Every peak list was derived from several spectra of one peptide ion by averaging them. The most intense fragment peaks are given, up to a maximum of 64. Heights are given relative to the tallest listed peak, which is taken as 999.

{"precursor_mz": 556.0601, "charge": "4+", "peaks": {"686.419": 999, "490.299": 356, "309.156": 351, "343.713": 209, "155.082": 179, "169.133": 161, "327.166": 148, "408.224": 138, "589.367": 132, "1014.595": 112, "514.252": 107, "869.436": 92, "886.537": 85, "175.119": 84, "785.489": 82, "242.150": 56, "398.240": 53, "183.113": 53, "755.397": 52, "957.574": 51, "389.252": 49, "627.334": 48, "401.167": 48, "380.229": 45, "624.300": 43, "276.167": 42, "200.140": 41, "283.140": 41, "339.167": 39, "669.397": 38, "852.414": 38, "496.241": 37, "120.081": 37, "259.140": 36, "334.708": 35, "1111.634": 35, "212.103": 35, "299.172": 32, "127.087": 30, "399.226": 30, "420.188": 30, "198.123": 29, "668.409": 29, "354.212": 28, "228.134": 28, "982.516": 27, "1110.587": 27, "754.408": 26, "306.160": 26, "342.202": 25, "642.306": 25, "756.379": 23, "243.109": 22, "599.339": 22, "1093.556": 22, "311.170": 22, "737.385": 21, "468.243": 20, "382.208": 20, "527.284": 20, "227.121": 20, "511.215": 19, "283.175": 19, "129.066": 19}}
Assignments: y1+ +R (175.12), y2+ +T (276.17), y3+ +L (389.25), y4+ +T (490.30), y5+ +V (589.37), y6+ +P (686.42), y6++ (343.71), y7+ +V (785.49), y8+ +T (886.54), y9+ +A (957.57), y10+ +G (1014.60), b3+ +IDI (342.20), b4+ +G (399.23), b5+ +D (514.25), b6+ +L (627.33), b7+ +Q (755.40), b8+ +N (869.44), b9+ +L (982.52), b10+ +Q (1110.59), y2-NH3+ (259.14), y6-H2O+ (668.41), y6-NH3+ (669.40), y6-H2O++ (334.71), b5-H2O+ (496.24), b7-H2O+ (737.39), b8-NH3+ (852.41), b10-NH3+ (1093.56), a6+ (599.34), internal PG-CO (127.09), internal GA (129.07), internal PG (155.08), internal NL-CO (200.14), internal NL (228.13), internal LQ (242.15), internal QN (243.11), internal QPG (283.14), internal PGAT (327.17), internal DIGD (401.17)
Best hit: IDIGDLQNLQPGATVPVTLTR - firm
Molecular formula: C97H165N27O32
Monoisotopic mass: 2220.2114 Da

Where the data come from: Sample: Escherichia coli. The method of fragmentation was HCD.